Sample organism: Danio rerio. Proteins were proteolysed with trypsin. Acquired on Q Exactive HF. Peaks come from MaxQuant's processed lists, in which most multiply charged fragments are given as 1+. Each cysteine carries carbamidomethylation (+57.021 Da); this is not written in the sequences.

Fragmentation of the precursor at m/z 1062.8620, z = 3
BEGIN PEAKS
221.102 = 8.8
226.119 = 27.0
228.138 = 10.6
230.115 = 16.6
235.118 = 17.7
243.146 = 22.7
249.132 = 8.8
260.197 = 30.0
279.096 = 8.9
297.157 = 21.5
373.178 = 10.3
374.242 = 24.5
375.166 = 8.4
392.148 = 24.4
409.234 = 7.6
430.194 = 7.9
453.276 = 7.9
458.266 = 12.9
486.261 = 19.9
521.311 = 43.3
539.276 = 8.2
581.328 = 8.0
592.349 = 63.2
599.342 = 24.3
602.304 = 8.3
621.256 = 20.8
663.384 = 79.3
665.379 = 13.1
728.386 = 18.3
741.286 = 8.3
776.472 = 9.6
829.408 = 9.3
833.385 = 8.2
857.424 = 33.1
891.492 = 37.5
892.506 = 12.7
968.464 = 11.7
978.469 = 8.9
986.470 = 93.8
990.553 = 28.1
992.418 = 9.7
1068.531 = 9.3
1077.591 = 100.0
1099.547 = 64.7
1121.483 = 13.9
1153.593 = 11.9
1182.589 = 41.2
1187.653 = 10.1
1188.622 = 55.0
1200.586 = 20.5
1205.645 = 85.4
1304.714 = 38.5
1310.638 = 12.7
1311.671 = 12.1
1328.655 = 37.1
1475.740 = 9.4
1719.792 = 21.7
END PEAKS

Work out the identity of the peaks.
ion	m/z
y2 +KI	260.197
y3 +N	374.242
y4 +F	521.311
y5 +A	592.349
y6 +A	663.384
y7 +I	776.472
y8 +D	891.492
y9 +V	990.553
y10 +S	1077.591
y11 +Q	1205.645
y12 +V	1304.714
b4	373.178
b5 +I	486.261
b6 +L	599.342
b7 +E	728.386
b8 +E	857.424
b9 +E	986.470
b10 +I	1099.547
b11 +T	1200.586
b12 +Q	1328.655
b13 +F	1475.740
b15 +ED	1719.792
y11-H2O	1187.653
y11-NH3	1188.622
b6-H2O	581.328
b9-H2O	968.464
b11-H2O	1182.589
b12-H2O	1310.638
TQ internal	230.115
NK internal	243.146
DY internal	279.096
FED internal	392.148
QSVD internal	430.194

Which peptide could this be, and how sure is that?
VGTDILEEEITQFEDYVQSVDIAAFNKI
Confidence in the match: 99%

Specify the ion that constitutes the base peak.
The signal at m/z 1077.591 is annotated y10: the last 10 residues (SVDIAAFNKI), charge 1+.

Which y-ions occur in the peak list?
y2, y3, y4, y5, y6, y7, y8, y9, y10, y11 and y12.

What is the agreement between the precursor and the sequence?
Compared with the calculated m/z (1062.8625), the error amounts to -0.5 ppm.

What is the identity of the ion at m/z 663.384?
For m/z 663.384, the assignment is y6: the last 6 residues (AAFNKI), charge 1+.